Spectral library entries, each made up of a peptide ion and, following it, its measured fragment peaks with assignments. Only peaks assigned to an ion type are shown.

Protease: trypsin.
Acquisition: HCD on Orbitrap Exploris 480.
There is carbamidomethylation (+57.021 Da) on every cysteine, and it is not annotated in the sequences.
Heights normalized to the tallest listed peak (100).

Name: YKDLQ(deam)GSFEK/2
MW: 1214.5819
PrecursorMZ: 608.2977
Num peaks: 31
120.081 8 imm(F)
129.102 100 y1-H2O
130.086 7 y1-NH3
136.076 28 imm(Y)
147.113 10 y1
201.123 2 int. DL-CO
215.139 4 int. LQ(deam)-CO
229.119 2 int. DL
243.133 3 int. LQ(deam)
244.130 2 int. KD
258.144 4 y2-H2O
275.139 5 b2-NH3
276.155 5 y2
277.120 2 int. FE
292.165 9 b2
358.164 1 int. DLQ(deam)
407.192 7 b3
421.171 1 int. Q(deam)GSF
423.224 6 y3
510.257 3 y4
518.256 4 y9-NH3^2
526.766 16 y9^2
567.277 14 y5
678.312 3 y6-H2O
696.320 12 y6
793.367 1 b7
809.404 14 y7
906.422 5 y8-H2O
924.430 58 y8
1052.526 6 y9
1069.479 1 b9
Match confidence: 0.99

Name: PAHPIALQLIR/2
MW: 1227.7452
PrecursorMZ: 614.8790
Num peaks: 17
141.102 2 a2
175.119 10 y1
183.149 4 int. PI-CO
209.103 6 int. AH
211.143 2 int. PI
235.119 4 int. HP
278.160 2 a3
282.180 2 int. PIA
306.156 20 b3
462.305 5 y8^2
530.835 9 y9^2
636.412 2 int. PIALQL
713.467 10 y6
826.553 7 y7
906.581 2 y8-NH3
923.603 100 y8
1060.666 3 y9
Match confidence: 0.99

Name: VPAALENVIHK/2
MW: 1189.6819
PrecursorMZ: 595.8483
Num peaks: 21
129.102 34 y1-H2O
130.086 22 y1-NH3
147.113 40 y1
169.134 36 a2
197.128 36 b2
240.134 54 int. PAA
266.161 22 y2-H2O
268.165 17 b3
284.172 48 y2
339.203 15 b4
353.220 15 int. PAAL
397.256 16 y3
537.314 9 y10-H2O^2
546.314 100 y10^2
610.367 15 y5
695.369 18 b7
739.410 34 y6
852.494 34 y7
923.530 60 y8
994.569 67 y9
1091.624 15 y10
Match confidence: 0.99